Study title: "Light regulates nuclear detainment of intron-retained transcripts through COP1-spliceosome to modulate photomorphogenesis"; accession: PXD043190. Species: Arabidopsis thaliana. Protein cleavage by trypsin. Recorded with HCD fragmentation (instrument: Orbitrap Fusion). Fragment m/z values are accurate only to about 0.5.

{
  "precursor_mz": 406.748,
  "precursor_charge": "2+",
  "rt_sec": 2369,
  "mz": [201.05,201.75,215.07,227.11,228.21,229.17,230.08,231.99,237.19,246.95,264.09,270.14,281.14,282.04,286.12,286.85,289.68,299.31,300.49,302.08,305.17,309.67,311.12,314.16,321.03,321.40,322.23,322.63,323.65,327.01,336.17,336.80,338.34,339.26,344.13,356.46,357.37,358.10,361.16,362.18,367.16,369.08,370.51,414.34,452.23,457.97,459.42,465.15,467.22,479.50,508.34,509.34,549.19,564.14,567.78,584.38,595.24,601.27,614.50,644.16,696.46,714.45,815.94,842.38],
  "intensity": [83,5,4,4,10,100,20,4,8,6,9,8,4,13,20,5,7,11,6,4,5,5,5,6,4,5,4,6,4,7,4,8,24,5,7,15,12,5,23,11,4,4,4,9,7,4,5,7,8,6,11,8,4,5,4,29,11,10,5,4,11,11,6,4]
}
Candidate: VEGLGKPL - 95%
Modifications: none
Formula: C37H65N9O11
Backbone bonds with an ion: 2 of 7
Neutral mass: 811.481 Da
Residues whose order the peaks leave open: V1-G3, G5-L8
Fragment assignments: a2 201.05; y2 or b2 229.17; b3 286.12; y4 414.34; y6 or b6 584.38; y7-NH3 696.46